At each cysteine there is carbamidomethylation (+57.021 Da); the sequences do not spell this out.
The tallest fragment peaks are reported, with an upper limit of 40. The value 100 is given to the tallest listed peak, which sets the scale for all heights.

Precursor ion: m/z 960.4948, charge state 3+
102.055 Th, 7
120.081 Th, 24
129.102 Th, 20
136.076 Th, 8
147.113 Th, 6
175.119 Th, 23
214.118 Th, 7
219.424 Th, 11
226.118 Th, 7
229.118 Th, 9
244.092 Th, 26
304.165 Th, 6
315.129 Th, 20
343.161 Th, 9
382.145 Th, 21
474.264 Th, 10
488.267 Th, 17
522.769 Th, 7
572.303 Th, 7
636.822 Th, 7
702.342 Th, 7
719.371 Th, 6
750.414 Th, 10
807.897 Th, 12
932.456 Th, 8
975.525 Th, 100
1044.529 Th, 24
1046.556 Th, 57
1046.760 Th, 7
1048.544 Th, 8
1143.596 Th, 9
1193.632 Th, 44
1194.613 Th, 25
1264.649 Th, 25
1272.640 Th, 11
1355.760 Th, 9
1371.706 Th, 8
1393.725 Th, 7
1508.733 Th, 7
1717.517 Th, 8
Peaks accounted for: 175.119 [y_1 +R]; 304.165 [y_2 +E]; 474.264 [y_4 +AV]; 750.414 [y_6 +YL]; 975.525 [y_8 +PQ]; 488.267 [y_8^2]; 1046.556 [y_9 +A]; 1193.632 [y_10 +F]; 1264.649 [y_11 +A]; 1393.725 [y_12 +E]; 1044.529 [b_10]; 522.769 [b_10^2]; 1143.596 [b_11 +V]; 572.303 [b_11^2]; 1272.640 [b_12 +E]; 636.822 [b_12^2]; 1371.706 [b_13 +V]; 807.897 [b_15^2 +NE]; 214.118 [internal-VN]; 226.118 [internal-PQ]; 229.118 [internal-DL]; 244.092 [internal-NE]; 315.129 [internal-NEA]; 343.161 [internal-EVN]; 102.055 [immonium E]; 120.081 [immonium F]; 136.076 [immonium Y]
Match: AGLSLKDMDLVEVNEAFAPQYLAVER isolated at M+1
Conf.: probable
Also possible: none found
Modified residues: none
Chemical formula: C128H204N32O41S
Species: Homo sapiens
Measured neutral mass: 2878.463 Da (M+1 peak)
Residues the ladder does not order: A1-L10, P19-Q20, Y21-L22, A23-V24

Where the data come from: The sample originates from Homo sapiens. Sample details: strain: primary erythroid progenitor (CFU-E) cells; material: whole cell lysate; clinical group: healthy donor; treatment: unstimulated, growth factor deprived; method: label-free LC-MS/MS, Q Exactive. Proteins were proteolysed with trypsin. Fragmentation method: HCD.